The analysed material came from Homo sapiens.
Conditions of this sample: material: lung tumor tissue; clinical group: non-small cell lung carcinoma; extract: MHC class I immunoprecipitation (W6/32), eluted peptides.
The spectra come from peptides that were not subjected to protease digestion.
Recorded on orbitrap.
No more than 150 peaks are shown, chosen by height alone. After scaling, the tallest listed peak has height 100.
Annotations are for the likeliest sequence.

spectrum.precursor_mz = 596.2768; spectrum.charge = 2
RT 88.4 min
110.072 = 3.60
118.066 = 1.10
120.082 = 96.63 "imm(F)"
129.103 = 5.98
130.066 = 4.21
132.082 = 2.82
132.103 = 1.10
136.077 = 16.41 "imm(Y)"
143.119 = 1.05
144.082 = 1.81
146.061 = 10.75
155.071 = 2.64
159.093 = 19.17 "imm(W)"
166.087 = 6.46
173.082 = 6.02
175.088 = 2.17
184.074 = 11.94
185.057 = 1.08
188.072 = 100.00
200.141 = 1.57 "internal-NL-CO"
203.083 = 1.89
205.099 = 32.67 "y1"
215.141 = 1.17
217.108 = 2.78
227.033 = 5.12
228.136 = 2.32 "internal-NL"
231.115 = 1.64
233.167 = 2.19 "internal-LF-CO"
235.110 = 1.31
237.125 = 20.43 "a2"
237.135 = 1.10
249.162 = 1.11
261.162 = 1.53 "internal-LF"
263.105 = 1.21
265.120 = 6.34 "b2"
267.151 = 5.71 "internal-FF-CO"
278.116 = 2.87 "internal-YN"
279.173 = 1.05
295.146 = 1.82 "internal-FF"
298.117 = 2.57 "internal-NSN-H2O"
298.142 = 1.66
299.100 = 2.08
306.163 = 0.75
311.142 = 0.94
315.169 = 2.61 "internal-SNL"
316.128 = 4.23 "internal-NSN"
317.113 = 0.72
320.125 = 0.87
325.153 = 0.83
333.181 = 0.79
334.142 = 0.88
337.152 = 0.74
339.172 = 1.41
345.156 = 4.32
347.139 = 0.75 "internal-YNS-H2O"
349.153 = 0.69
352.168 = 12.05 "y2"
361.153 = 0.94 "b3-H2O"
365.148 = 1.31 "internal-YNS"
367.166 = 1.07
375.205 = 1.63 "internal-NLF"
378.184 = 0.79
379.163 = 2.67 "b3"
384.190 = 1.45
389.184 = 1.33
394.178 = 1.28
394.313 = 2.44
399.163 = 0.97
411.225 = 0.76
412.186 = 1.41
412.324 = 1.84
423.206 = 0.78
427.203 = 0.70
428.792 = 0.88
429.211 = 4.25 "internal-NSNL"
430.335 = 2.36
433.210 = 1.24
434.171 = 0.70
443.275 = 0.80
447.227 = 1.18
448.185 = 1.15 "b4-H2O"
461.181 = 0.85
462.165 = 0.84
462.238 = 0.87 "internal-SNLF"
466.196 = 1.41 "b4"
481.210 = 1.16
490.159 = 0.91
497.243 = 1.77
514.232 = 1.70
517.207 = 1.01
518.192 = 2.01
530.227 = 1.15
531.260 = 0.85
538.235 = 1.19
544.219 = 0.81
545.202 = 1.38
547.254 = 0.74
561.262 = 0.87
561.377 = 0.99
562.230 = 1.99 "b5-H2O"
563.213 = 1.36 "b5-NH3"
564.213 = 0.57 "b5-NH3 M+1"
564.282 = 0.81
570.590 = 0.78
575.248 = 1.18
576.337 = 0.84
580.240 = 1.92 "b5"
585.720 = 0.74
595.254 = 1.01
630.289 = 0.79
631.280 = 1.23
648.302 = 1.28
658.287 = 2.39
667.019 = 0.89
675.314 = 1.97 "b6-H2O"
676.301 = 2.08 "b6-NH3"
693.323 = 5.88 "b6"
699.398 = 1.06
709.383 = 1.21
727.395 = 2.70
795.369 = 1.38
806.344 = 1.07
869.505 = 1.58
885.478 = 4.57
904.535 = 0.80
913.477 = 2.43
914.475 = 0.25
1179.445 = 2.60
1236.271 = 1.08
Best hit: TYNSNLFFW (0.99)
Formula: C59H74N12O15; Theoretical neutral mass: 1190.5397 Da; Error: -0.5 ppm; Matched intensity: 49%; Source protein: Probable serine carboxypeptidase CPVL (CPVL, Q9H3G5); Species: Homo sapiens; Measured neutral mass: 1190.539 Da; Residues whose order the peaks leave open: T1-Y2